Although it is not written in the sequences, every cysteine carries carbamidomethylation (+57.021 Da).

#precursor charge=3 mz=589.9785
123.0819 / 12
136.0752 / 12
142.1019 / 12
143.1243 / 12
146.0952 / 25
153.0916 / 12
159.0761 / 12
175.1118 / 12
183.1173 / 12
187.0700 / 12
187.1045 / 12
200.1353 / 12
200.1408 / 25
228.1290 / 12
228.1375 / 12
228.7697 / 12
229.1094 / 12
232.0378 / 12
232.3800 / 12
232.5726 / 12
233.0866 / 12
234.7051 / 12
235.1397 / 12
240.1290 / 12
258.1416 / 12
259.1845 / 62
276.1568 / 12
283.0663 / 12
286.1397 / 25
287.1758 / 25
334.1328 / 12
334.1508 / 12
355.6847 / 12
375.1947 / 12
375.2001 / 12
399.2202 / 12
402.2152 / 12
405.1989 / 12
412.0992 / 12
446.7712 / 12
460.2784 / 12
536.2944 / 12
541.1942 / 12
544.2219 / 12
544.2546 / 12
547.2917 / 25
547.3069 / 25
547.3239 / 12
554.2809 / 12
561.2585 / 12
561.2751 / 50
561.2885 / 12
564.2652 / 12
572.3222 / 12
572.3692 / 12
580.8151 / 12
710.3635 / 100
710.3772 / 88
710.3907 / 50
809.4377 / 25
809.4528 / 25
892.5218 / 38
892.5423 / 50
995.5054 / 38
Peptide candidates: {"NLFDAVLDAVYSALEK": "99%"}
Calculated mass: 1766.9091 Da
Explained intensity: 27%
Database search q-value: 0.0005
Assignments: 276.1568 y2, 460.2784 y4, 547.3069 y5, 710.3772 y6, 355.6847 y6++, 809.4377 y7, 995.5054 y9, 228.1375 b2, 375.2001 b3, 561.2585 b5, 258.1416 y2-H2O, 544.2546 b5-NH3, 200.1408 a2, 286.1397 int(DAV), 399.2202 int(DAVL), 136.0752 imm(Y)

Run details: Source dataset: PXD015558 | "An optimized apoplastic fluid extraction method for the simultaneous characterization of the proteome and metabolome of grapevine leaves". The biological source of the sample is Vitis vinifera. Sample details: material: leaf apoplastic fluid; extract: apoplastic proteins, methanol/ammonium acetate precipitated, in-gel trypsin digest. Digestion enzyme: trypsin. Which instrument? TripleTOF 6600.